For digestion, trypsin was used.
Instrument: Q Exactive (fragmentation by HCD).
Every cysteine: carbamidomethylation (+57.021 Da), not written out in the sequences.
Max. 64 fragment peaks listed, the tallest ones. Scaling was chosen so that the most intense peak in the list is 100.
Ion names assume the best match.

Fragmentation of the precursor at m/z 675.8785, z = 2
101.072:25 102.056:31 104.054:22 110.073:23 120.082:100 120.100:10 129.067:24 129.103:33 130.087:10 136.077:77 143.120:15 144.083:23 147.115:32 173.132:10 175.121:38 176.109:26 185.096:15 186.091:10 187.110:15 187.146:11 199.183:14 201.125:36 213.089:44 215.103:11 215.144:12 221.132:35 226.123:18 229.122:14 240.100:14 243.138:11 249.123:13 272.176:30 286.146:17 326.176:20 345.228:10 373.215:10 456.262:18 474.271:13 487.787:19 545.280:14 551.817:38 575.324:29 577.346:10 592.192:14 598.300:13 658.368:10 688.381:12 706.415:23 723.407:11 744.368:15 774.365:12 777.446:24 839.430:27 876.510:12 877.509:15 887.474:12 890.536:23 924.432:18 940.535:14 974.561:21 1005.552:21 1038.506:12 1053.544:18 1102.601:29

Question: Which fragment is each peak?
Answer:
- 147.115: y1+
- 706.415: y6+
- 777.446: y7+
- 890.536: y8+
- 1005.552: y9+
- 1102.601: y10+
- 551.817: y10++
- 249.123: b2+
- 129.103: y1-H2O+
- 130.087: y1-NH3+
- 221.132: a2+
- 102.056: E immonium
- 120.082: F immonium

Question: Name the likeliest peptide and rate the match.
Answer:
1. FTPDLAFEAIVK (99%)

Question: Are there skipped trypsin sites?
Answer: Zero.